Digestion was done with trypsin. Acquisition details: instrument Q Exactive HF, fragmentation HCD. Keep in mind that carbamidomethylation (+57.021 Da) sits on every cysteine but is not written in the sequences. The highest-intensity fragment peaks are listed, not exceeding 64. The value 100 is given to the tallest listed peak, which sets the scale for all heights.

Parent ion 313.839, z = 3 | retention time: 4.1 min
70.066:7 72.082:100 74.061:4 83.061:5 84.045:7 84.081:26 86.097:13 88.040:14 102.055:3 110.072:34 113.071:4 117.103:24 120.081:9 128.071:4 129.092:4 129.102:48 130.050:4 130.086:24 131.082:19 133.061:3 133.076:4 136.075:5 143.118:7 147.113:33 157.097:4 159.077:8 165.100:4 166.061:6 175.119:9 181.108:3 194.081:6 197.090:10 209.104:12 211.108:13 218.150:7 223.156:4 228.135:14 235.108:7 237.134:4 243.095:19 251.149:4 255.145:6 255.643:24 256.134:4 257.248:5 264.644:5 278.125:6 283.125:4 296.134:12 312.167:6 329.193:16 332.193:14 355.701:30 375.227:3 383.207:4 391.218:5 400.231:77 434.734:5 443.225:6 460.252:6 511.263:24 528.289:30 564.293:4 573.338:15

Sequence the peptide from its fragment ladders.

For the precursor at m/z 313.839 in charge state 3+, the neutral mass is 938.495 Da.

y-ion ladder, read starting at the C-terminus, from H2O plus a proton (19.018):
y1 147.113: +128.095 = K
y2 218.150: +71.037 = A
y(n) 332.193: +114.043 = a mass that would fit N, or G + G
y(n) 460.252: +128.059 = Q
y(n) 573.338: +113.086 = L/I
Subtract the last y ion from the whole peptide (MH+): 366.16 = an unassigned stretch

The steps fix {366.16}LQ{114.043}AK, where a mass stands for residues that they leave open. Each L may be isoleucine.

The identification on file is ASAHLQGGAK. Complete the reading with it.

ASAH accounts for the 366.16 gap (calc. 366.165).
GG accounts for the 114.043 gap (calc. 114.043).
Peptide mass: 938.493 Da (calculated).

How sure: 0.99
Assigned peaks: 74.061 y1^2; 84.045 imm Q-NH3; 84.081 imm K-NH3; 86.097 imm L/I; 110.072 imm H; 129.102 y1-H2O; 130.086 y1-NH3; 131.082 a2; 147.113 y1; 159.077 b2; 218.150 y2; 278.125 int SAH-H2O; 296.134 int SAH; 332.193 y4; 355.701 y7^2; 391.218 y8^2; 434.734 y9^2; 443.225 y5-NH3; 460.252 y5; 573.338 y6